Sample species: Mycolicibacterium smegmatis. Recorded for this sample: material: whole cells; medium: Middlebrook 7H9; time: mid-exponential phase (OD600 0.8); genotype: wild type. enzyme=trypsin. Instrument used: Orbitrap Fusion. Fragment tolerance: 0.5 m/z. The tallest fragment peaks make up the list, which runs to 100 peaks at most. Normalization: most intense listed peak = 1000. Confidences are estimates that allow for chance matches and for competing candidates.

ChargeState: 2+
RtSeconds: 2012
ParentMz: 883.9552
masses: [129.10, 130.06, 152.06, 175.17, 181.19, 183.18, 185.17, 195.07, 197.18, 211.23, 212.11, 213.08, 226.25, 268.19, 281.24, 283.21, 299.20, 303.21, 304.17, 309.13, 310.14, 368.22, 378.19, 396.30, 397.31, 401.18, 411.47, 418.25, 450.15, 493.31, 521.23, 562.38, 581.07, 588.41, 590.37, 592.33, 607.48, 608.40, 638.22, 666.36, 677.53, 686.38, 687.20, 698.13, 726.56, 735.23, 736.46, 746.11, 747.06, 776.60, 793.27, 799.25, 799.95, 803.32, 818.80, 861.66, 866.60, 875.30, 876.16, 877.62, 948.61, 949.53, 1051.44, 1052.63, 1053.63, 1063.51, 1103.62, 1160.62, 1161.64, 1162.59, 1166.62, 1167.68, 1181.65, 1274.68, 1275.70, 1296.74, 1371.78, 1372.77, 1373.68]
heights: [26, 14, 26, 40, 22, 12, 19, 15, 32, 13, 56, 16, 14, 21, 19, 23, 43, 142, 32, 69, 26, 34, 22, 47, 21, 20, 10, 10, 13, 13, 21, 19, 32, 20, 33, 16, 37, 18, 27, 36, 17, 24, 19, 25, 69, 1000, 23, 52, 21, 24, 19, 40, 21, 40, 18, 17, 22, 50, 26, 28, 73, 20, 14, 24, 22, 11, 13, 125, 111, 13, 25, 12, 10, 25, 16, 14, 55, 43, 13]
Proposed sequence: KGLPPNPDATSTGLDGAR
ID confidence: 99%
Next best: none
Formula: C74H123N23O27 | Calculated monoisotopic mass: 1765.8959 Da | Precursor error: -0.0 ppm | Source protein: 4-hydroxy-tetrahydrodipicolinate reductase (dapB, A0QVR3) | Location: 156-173 | Order not fixed by the main ion series: K1-L3, P7-D8, S11-T12, G13-D15, G16-A17
Labelled peaks: 175.17 -> y1 | 303.21 -> y3 | 588.41 -> y6 | 776.60 -> y8 | 877.62 -> y9 | 948.61 -> y10 | 1160.62 -> y12 | 581.07 -> y12²⁺ | 1274.68 -> y13 | 1371.78 -> y14 | 735.23 -> y15²⁺ | 299.20 -> b3 | 396.30 -> b4 | 607.48 -> b6 | 401.18 -> y4-NH3 | 378.19 -> b4-H2O | 590.37 -> b6-NH3 | 368.22 -> a4 | 608.40 -> b6 M+1 | 949.53 -> y10 M+1 | 1275.70 -> y13 M+1 | 1372.77 -> y14 M+1